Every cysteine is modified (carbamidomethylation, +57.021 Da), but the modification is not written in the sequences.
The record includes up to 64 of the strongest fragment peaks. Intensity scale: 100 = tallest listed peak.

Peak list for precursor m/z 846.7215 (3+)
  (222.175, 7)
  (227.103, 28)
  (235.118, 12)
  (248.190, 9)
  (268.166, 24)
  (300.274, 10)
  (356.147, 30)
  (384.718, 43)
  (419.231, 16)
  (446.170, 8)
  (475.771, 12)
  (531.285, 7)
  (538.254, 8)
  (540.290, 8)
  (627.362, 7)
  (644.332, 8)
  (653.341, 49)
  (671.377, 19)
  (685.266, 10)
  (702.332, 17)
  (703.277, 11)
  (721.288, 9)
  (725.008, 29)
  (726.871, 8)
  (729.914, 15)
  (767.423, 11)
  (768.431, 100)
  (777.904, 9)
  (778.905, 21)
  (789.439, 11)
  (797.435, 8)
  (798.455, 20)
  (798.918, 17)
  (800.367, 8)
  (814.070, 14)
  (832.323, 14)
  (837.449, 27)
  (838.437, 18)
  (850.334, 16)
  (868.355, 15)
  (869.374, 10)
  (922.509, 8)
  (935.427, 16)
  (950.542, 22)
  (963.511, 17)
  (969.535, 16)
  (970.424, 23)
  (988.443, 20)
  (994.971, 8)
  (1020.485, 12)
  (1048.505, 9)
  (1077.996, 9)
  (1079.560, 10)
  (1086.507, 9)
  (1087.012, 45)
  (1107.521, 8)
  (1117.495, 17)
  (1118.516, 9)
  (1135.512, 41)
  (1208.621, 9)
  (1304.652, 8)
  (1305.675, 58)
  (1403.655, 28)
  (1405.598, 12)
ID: APVPSTCSSTFPEELS[Phospho]PPSHQAK[Label:2H(4)] (very strong)
Modifications: phosphorylation on S16 and a SILAC label on K23
Calculated monoisotopic mass: 2537.1447 Da
Bond coverage: 9 of 22
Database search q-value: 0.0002
Protein: Nuclear mitotic apparatus protein 1 (NUMA1, Q14980)
Taxon: Homo sapiens
Precursor neutral mass: 2537.143 Da
Peaks accounted for:
| m/z | ion |
|---|---|
| 222.175 | y2 +AK[Label:2H(4)] |
| 671.377 | y6 |
| 768.431 | y7 +P |
| 384.718 | y7 2+ |
| 935.427 | y8 +S[Phospho] |
| 1048.505 | y9 +L |
| 1403.655 | y12 +PEE |
| 702.332 | y12 2+ |
| 268.166 | b3 +APV |
| 800.367 | b8 |
| 988.443 | b10 +ST |
| 1135.512 | b11 +F |
| 837.449 | y8-H3PO4 |
| 419.231 | y8-H3PO4 2+ |
| 950.542 | y9-H3PO4 |
| 475.771 | y9-H3PO4 2+ |
| 540.290 | y10-H3PO4 2+ |
| 1208.621 | y11-H3PO4 |
| 1305.675 | y12-H3PO4 |
| 653.341 | y12-H3PO4 2+ |
| 726.871 | y13-H3PO4 2+ |
| 994.971 | y18-H3PO4 2+ |
| 1087.012 | y20-H3PO4 2+ |
| 869.374 | b9-H2O |
| 970.424 | b10-H2O |
| 1117.495 | b11-H2O |
| 1107.521 | a11 |
| 814.070 | precursor-H3PO4 3+ |
| 227.103 | int. PE |
| 356.147 | int. PEE |
| 446.170 | int. PSTC |

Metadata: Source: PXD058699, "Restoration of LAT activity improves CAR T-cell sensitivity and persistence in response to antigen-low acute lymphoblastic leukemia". organism=Homo sapiens. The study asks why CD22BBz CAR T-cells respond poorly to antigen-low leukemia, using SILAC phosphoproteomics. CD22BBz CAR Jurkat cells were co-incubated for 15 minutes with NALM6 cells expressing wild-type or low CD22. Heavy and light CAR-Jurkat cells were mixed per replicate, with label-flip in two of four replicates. Sample details: strain: Jurkat (CD22BBz CAR clone) co-incubated with NALM6; material: cells; time: 15 min co-incubation; extract: phosphopeptides (TiO2 and Fe-NTA enrichment); fraction: high pH fraction 5. Digest: trypsin. Data were collected with HCD fragmentation on Q Exactive HF-X.